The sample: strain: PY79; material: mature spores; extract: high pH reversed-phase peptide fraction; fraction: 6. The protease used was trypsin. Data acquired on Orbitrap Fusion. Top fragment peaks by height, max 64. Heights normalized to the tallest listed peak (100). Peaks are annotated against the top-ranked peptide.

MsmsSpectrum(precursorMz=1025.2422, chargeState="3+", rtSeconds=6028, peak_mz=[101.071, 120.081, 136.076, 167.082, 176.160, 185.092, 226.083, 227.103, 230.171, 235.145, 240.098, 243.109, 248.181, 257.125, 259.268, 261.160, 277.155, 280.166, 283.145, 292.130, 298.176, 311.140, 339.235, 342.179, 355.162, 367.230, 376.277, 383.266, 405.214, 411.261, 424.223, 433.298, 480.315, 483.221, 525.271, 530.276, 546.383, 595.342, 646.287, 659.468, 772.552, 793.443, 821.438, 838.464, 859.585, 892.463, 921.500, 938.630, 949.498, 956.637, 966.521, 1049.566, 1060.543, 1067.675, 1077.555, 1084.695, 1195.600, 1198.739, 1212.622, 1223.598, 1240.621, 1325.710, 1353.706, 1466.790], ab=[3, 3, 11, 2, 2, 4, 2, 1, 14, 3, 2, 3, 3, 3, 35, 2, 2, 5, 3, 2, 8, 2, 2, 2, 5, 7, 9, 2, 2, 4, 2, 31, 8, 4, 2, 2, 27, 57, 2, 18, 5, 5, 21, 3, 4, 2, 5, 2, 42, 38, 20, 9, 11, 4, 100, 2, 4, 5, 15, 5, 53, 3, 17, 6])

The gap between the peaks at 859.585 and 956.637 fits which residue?
Measured gap 97.052 versus residue mass 97.053: a match to proline (P).

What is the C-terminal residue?
Residue: lysine (K).

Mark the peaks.
376.28 -> y1 +K(+229.16); 433.30 -> y2 +G; 546.38 -> y3 +I; 659.47 -> y4 +I; 772.55 -> y5 +I; 859.59 -> y6 +S; 956.64 -> y7 +P; 1084.70 -> y8 +Q; 1198.74 -> y9 +N; 367.23 -> b1 +(+229.16)-H; 480.32 -> b2 +L; 595.34 -> b3 +D; 298.18 -> b3^2; 821.44 -> b5 +PE; 949.50 -> b6 +Q; 1077.56 -> b7 +Q; 1240.62 -> b8 +Y; 1353.71 -> b9 +L; 1466.79 -> b10 +L; 938.63 -> y7-H2O; 1067.68 -> y8-NH3; 530.28 -> b7-H2O^2; 1223.60 -> b8-NH3; 339.24 -> a1; 793.44 -> a5; 921.50 -> a6; 1049.57 -> a7; 1212.62 -> a8; 1325.71 -> a9; 167.08 -> int(PS-H2O); 185.09 -> int(PS); 227.10 -> int(PE); 243.11 -> int(NQ); 257.13 -> int(QQ); 261.16 -> int(LF); 277.16 -> int(YL); 283.15 -> int(FY-CO); 292.13 -> int(QY); 311.14 -> int(FY); 342.18 -> int(VNQ); 355.16 -> int(PEQ); 405.21 -> int(QYL); 411.26 -> int(PSII); 424.22 -> int(LFY); 483.22 -> int(PEQQ); 646.29 -> int(PEQQY); 101.07 -> imm. Q; 120.08 -> imm. F; 136.08 -> imm. Y; 230.17 -> whole tag

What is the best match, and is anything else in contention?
{"(+229.16)-HLDPEQQYLLFYVNQPSIIIGK(+229.16)": "confident"}

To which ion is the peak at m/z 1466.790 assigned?
m/z 1466.790 represents b10, namely the first 10 residues (HLDPEQQYLL), charge 1+.

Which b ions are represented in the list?
b1, b2, b3, b5, b6, b7, b8, b9 and b10.

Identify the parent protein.
Lipoate-protein ligase LplJ (lplJ, O07608), residues 25 to 46.